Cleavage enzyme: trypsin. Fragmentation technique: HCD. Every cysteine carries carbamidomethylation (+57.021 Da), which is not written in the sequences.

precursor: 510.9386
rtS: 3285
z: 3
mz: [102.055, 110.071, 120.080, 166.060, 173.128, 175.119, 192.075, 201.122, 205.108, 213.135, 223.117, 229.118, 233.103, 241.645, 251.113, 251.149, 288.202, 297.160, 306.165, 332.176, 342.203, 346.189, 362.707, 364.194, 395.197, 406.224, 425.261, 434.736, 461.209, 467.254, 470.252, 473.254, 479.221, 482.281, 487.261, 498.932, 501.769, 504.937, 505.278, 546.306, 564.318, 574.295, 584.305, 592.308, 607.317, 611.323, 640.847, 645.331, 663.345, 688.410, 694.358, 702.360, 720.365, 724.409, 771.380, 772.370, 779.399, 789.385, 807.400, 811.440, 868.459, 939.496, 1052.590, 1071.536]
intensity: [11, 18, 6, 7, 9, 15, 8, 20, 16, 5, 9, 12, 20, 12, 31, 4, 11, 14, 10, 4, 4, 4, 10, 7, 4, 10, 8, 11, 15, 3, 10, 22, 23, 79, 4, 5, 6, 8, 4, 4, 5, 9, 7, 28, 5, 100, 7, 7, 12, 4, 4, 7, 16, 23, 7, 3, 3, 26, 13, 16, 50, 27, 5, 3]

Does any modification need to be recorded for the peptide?
Yes. Modification(s): acetylation on the N-terminus.

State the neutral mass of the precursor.
Computed: 1529.794 Da. Method: (m/z − 1.00728) × 3.

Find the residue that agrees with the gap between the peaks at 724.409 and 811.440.
The residue mass of serine (S) is 87.032, which matches the gap of 87.031.

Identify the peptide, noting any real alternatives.
(+42.01)-AHLDIAGSLEGHLR (prob. 0.99)

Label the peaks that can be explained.
102.055	imm E
110.071	imm H
173.128	int SL-CO
175.119	y1
201.122	int SL
213.135	y3(2+)
223.117	a2
229.118	int LD
233.103	b2-H2O
241.645	y4(2+)
251.113	b2
251.149	int HL
288.202	y2
297.160	y5-H2O(2+)
306.165	y5(2+)
332.176	b6(2+)
342.203	int LDI
346.189	b3-H2O
362.707	y6(2+)
364.194	b3
395.197	b8-H2O(2+)
406.224	y7(2+)
425.261	y3
434.736	y8(2+)
461.209	b4-H2O
470.252	y9(2+)
473.254	y13(3+)
479.221	b4
482.281	y4
504.937	precursor-H2O(3+)
574.295	b5-H2O
584.305	y11(2+)
592.308	b5
611.323	y5
640.847	y12(2+)
645.331	b6-H2O
663.345	b6
702.360	b7-H2O
720.365	b7
724.409	y6
779.399	a8
789.385	b8-H2O
807.400	b8
811.440	y7
868.459	y8
939.496	y9
1052.590	y10